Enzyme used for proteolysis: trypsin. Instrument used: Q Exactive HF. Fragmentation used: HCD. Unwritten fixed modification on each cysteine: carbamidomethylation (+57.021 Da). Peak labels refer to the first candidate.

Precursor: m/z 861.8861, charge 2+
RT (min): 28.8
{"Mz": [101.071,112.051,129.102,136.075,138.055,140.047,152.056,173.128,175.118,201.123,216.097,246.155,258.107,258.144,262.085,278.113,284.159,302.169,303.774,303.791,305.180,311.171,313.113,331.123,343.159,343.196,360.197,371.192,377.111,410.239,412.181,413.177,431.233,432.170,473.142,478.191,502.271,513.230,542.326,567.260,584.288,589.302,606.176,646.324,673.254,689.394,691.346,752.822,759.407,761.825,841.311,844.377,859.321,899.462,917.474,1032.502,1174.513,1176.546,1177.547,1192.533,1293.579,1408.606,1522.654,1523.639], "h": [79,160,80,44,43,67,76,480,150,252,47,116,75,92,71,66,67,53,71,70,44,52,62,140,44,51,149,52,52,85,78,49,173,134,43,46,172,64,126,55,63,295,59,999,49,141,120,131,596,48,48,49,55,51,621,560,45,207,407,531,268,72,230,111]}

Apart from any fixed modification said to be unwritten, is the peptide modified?
No.

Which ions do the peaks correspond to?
[(175.118, "y1"), (246.155, "y2"), (360.197, "y3"), (431.233, "y4"), (502.271, "y5"), (589.302, "y6"), (646.324, "y7"), (759.407, "y8"), (917.474, "y10"), (1032.502, "y11"), (1192.533, "y12"), (1293.579, "y13"), (1408.606, "y14"), (1522.654, "y16"), (761.825, "y16++"), (201.123, "b2"), (258.144, "b3"), (899.462, "y10-H2O"), (1174.513, "y12-H2O"), (752.822, "y16-H2O++"), (412.181, "b5-H2O"), (513.230, "b6-H2O"), (673.254, "b7-H2O"), (173.128, "a2"), (216.097, "internal-GSA"), (262.085, "internal-TC"), (331.123, "internal-GGDT"), (343.159, "internal-LGGD"), (377.111, "internal-DTC")]

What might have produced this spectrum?
SLGGDTCDGTLGSAANAR
Certainty: 99%

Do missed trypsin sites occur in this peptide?
None.

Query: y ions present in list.
y1, y2, y3, y4, y5, y6, y7, y8, y10, y11, y12, y13, y14 and y16.